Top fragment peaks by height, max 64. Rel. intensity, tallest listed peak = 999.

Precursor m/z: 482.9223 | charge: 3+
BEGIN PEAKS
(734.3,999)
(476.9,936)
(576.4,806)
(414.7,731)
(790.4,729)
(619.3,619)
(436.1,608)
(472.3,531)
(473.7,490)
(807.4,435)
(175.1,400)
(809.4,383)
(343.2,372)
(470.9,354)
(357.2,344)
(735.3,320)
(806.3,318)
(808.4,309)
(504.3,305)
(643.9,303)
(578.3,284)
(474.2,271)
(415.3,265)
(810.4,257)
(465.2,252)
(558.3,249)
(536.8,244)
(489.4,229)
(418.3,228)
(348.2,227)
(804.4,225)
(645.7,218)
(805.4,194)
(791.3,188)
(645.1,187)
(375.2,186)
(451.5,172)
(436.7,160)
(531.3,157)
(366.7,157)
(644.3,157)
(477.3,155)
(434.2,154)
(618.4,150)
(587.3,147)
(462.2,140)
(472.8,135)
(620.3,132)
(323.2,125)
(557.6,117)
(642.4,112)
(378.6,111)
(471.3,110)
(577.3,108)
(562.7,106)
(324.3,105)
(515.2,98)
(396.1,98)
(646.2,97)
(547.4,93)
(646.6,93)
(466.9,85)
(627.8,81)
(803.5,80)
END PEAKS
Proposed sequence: [TMTpro]-IASHDDETVR [0.99]
Mods: a TMTpro tag on the N-terminus
Theoretical neutral mass: 1445.7435 Da
Intensity explained: 49%
Bonds covered: 9 of 9
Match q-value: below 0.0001
Protein: histidine kinase (KY5_1430c, A0A291Q4I7)
Residues: 88-97
Measured neutral mass: 1445.745 Da
Order not fixed by the main ion series: none
Fragment assignments: [(175.1, "y1"), (357.2, "b4++ or y3-H2O"), (375.2, "y3"), (414.7, "b5++"), (418.3, "b1"), (436.1, "y7++"), (472.3, "b6++"), (476.9, "precursor-H2O+++"), (489.4, "b2"), (504.3, "y4"), (515.2, "y9++"), (536.8, "b7++"), (558.3, "b3-H2O"), (576.4, "b3"), (577.3, "b3 M+1"), (578.3, "b8-H2O++"), (587.3, "b8++"), (619.3, "y5"), (620.3, "y5 M+1"), (734.3, "y6"), (735.3, "y6 M+1")]

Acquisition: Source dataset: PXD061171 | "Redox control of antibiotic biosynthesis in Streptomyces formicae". Sample species: Streptomyces formicae. Recorded for this sample: material: whole-cell biomass; medium: SFM agar; time: 5 days growth. Enzyme used for proteolysis: trypsin. Precursors were fragmented using CID; instrument: Orbitrap Eclipse. Fragment tolerance: 0.5 m/z.